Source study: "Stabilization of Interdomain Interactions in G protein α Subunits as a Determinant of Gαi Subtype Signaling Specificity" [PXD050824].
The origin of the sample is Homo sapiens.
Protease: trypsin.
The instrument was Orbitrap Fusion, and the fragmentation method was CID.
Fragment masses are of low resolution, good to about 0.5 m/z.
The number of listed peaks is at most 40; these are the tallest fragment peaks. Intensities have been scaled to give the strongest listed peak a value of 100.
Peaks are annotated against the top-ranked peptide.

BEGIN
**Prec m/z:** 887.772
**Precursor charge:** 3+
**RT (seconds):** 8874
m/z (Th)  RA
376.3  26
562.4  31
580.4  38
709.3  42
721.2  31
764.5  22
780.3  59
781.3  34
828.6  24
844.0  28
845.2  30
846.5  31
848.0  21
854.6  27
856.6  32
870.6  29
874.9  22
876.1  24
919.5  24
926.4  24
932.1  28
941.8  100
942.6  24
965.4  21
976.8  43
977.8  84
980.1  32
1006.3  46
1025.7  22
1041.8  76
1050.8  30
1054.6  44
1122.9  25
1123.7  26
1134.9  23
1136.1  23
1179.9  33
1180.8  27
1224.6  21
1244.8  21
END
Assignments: 580.4: y(4)+; 709.3: y(5)+; 780.3: y(6)+; 1006.3: y(8)+; 919.5: b(6)+; 764.5: b(12)++; 828.6: b(13)++; 941.8: b(15)++; 976.8: b(16)++; 1041.8: b(17)++; 1122.9: b(18)++; 1179.9: b(19)++; 876.1: b(14)-H2O++; 781.3: y(6)+ M+1
Best hit: [+229.1629]-VGSEWMYSSAAEQLLAEYLER
ID confidence: 90%
Elemental formula: C116[13C]4H182N27[15N]O38S | Calculated monoisotopic mass: 2660.2995 Da | Explained intensity: 44% | Backbone bonds with an ion: 8 of 20 | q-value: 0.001 | Protein's organism: Homo sapiens | Observed mass: 2660.294 Da | Order not shown by the fragments: V1-M6, Y7-E12, E20-R21